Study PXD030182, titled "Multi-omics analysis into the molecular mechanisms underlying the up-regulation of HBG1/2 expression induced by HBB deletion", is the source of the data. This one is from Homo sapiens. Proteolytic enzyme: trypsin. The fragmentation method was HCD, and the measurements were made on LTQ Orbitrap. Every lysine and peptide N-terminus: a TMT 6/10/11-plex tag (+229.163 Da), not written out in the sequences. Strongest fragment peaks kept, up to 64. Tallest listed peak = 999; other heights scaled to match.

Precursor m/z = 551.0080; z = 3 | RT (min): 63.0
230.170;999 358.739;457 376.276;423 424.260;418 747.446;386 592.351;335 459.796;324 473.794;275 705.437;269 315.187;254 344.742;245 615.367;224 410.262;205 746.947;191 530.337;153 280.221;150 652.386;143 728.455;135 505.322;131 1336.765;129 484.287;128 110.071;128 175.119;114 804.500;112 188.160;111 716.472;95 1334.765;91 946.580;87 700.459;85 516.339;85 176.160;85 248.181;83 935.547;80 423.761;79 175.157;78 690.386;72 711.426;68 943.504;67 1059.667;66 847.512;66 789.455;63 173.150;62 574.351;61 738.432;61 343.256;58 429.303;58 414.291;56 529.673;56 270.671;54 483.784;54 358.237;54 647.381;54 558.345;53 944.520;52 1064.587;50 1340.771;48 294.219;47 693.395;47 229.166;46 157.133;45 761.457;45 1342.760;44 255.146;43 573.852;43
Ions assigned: y1 +K at 376.28; y2 +E at 505.32; y3 +S at 592.35; y4 +L at 705.44; y5 +V at 804.50; y6 +M at 935.55; y7 +E at 1064.59; b1 2+ +K at 294.22; b2 +E at 716.47; b2 2+ at 358.74; b3 +M at 847.51; b3 2+ at 424.26; b4 +V at 946.58; b4 2+ at 473.79; b5 +L at 1059.67; b5 2+ at 530.34; b6 2+ +S at 573.85; tag ion at 230.17; b6 2+ isotope at 574.35
Suggested sequence: KEMVLSEK
Probability: 99%
Mods: only the fixed ones | Precursor mass error: +1.6 ppm | Explained intensity: 47% | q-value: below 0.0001 | Source protein: Dolichyl-diphosphooligosaccharide--protein glycosyltransferase subunit MAGT1 (MAGT1, Q9H0U3) | Residues: 33-40 | Residues whose order the peaks leave open: none